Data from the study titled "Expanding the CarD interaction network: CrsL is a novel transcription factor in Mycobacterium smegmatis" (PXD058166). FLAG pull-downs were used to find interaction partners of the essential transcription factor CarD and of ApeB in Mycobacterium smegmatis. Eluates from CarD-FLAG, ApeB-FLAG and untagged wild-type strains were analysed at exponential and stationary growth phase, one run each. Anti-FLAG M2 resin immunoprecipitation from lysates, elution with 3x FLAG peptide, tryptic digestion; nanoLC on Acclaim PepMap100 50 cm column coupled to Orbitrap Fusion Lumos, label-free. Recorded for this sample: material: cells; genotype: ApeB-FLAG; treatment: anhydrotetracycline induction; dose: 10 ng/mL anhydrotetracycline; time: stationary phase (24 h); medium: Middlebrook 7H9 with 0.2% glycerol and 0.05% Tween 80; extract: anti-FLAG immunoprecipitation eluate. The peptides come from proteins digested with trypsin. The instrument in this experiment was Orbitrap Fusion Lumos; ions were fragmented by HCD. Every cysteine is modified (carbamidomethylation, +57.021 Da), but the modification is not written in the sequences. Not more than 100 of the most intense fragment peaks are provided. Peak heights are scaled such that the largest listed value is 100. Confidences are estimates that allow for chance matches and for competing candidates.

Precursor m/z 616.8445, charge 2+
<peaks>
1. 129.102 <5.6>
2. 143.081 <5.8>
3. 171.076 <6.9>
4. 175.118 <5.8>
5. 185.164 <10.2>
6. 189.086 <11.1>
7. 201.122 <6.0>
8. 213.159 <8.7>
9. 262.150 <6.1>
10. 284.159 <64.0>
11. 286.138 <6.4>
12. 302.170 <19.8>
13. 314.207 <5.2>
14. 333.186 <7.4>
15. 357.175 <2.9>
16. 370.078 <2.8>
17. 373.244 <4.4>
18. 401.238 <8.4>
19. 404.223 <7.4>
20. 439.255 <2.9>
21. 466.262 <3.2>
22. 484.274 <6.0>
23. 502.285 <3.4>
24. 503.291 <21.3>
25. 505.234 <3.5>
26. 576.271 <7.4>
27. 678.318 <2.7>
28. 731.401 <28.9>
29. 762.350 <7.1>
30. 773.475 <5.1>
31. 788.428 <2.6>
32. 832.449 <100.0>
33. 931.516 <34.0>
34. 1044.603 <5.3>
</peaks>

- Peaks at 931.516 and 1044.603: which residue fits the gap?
  The gap comes to 113.087. The residue that fits is leucine or isoleucine (L/I), residue mass 113.084.

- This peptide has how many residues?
  Number of residues: 12.

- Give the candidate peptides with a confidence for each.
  {"STLVTLDVAGTR": "confident, 99%"}

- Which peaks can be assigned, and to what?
  832.449 (y8) | 284.159 (b3-H2O) | 931.516 (y9) | 731.401 (y7) | 503.291 (y5) | 302.170 (b3) | 189.086 (b2) | 185.164 (int(LV-CO)) | 213.159 (int(LV)) | 401.238 (b4) | 333.186 (y3) | 404.223 (y4) | 171.076 (b2-H2O) | 201.122 (int(VT)) | 484.274 (b5-H2O) | 175.118 (y1) | 1044.603 (y10) | 314.207 (int(TLV)) | 373.244 (a4) | 502.285 (b5) | 466.262 (y9^2+)
Probably mixed in: IGDLAWAAGDSR/2 at m/z 616.31, with 262.150 (y2) | 286.138 (b3) | 505.234 (y5) | 576.271 (y6) | 762.350 (y7)